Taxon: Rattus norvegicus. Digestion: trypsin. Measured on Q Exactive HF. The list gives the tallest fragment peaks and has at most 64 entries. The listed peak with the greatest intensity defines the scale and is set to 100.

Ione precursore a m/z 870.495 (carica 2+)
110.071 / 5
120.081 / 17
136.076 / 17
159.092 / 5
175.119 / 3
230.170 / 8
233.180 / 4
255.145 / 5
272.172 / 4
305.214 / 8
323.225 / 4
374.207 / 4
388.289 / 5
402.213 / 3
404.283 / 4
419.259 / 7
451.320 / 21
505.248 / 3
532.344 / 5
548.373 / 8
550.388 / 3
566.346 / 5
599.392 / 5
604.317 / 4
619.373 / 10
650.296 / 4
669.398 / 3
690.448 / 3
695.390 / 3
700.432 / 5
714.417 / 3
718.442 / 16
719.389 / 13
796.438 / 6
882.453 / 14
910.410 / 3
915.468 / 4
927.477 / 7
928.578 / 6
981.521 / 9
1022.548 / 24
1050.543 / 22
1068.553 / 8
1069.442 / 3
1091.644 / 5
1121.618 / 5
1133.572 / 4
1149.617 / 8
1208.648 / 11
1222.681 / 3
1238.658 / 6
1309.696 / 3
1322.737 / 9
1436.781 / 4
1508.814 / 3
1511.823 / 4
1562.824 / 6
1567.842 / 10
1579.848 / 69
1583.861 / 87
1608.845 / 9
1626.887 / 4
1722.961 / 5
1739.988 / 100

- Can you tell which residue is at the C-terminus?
  R (arginine).

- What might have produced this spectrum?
  [+304.2071]-NLSVPLYMVFPR (secure)

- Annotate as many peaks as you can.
  imm. F = 120.08; imm. Y = 136.08; y1 = 175.12; y2-NH3 = 255.15; y2 = 272.17; whole tag = 305.21; internal-PLY = 374.21; y3-NH3 = 402.21; b1 = 419.26; internal-PLYM = 505.25; b2 = 532.34; internal-PLYMV = 604.32; b3 = 619.37; a4 = 690.45; b4-H2O = 700.43; b4 = 718.44; b6 = 928.58; y8 = 1022.55; b7 = 1091.64; y9 = 1121.62; y10 = 1208.65; b8 = 1222.68; precursor = 1739.99
Apparently also in the isolation window: [+304.2071]-VAEDYVSVAAFQVMTEDK[+304.2071], charge 3, m/z 870.79; its peaks: y1 = 451.32; y2 = 566.35; y3 = 695.39; b4 = 719.39; y4 = 796.44; b5 = 882.45; y5 = 927.48; b6 = 981.52; b7 = 1068.55; b9 = 1238.66; b10 = 1309.70